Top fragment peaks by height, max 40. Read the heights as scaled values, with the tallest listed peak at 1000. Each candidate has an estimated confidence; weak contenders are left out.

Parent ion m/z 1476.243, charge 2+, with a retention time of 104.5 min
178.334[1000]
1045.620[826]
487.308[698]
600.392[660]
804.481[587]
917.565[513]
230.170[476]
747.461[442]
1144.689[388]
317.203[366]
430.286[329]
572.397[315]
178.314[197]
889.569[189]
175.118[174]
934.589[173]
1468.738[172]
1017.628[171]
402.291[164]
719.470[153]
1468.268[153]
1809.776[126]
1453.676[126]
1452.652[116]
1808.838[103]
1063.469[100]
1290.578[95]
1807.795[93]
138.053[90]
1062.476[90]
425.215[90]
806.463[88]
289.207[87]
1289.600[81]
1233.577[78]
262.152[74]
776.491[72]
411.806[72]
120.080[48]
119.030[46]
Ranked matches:
1. [TMT6plex]-SLGLFGLQVPEEYGGLGFSNTMYSR 0.99
Modifications: a TMT 6/10/11-plex tag on the N-terminus
Calculated mass: 2950.4738 Da
Backbone bonds with an ion: 15 of 24
Protein match: Complex I assembly factor ACAD9, mitochondrial (ACAD9, Q9H845)
Residues: 103-127
Organism: Homo sapiens
Measured neutral mass: 2950.471 Da
Residues the ladder does not order: P10-E12, G14-L16, G17-M22
What each peak is:
178.334[1000] [none]
1045.620[826] [b8]
487.308[698] [b3]
600.392[660] [b4]
804.481[587] [b6]
917.565[513] [b7]
230.170[476] [intact tag]
747.461[442] [b5]
1144.689[388] [b9]
317.203[366] [b1]
430.286[329] [b2]
572.397[315] [a4]
178.314[197] [none]
889.569[189] [a7]
175.118[174] [y1]
934.589[173] [none]
1468.738[172] [none]
1017.628[171] [a8]
402.291[164] [a2]
719.470[153] [a5]
1468.268[153] [none]
1809.776[126] [none]
1453.676[126] [none]
1452.652[116] [y13]
1808.838[103] [none]
1063.469[100] [none]
1290.578[95] [none]
1807.795[93] [y16]
138.053[90] [none]
1062.476[90] [y9]
425.215[90] [y3]
806.463[88] [none]
289.207[87] [a1]
1289.600[81] [y12]
1233.577[78] [none]
262.152[74] [y2]
776.491[72] [a6]
411.806[72] [none]
120.080[48] [imm. F]
119.030[46] [none]

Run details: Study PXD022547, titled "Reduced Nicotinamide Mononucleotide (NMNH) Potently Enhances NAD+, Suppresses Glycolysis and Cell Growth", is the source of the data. Sample species: Homo sapiens. The sample: material: cultured cells. The digesting enzyme was trypsin. The instrument in this experiment was Orbitrap Fusion Lumos; ions were fragmented by HCD.